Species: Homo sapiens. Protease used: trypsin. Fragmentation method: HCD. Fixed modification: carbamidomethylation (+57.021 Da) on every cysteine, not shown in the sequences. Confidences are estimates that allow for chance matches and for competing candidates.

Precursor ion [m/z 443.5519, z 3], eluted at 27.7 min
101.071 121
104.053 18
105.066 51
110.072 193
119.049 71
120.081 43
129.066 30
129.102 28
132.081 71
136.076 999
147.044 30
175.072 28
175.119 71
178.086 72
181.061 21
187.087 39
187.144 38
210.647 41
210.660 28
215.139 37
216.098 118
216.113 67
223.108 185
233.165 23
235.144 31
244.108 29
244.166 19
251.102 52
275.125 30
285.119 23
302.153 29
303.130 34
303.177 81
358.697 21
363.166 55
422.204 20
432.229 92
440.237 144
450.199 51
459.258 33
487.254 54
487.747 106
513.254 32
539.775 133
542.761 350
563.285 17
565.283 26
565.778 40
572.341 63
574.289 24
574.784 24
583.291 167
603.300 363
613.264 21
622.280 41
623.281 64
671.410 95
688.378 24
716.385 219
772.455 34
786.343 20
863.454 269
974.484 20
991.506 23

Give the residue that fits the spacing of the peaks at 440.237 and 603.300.
The separation is 163.063, consistent with tyrosine (Y) at residue mass 163.063.

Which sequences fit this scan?
YSSQFIYHQR 0.99

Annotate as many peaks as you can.
  101.071 immonium Q
  110.072 immonium H
  120.081 immonium F
  136.076 immonium Y
  175.072 int. SS
  175.119 y1
  216.098 int. SQ
  223.108 a2
  251.102 b2
  285.119 int. SSQ-H2O
  302.153 y4 2+
  303.130 int. SSQ
  303.177 y2
  358.697 y5 2+
  363.166 int. SQF
  432.229 y6 2+
  440.237 y3
  450.199 int. SSQF
  487.747 y7-NH3 2+
  539.775 y8 2+
  574.289 y9-H2O 2+
  583.291 y9 2+
  603.300 y4
  613.264 b5
  716.385 y5
  863.454 y6
  974.484 y7-NH3
  991.506 y7

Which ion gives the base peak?
That peak, m/z 136.076, is immonium Y: the immonium ion of tyrosine.

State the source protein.
Zinc finger protein 227 (ZNF227, Q86WZ6), residues 671 to 680.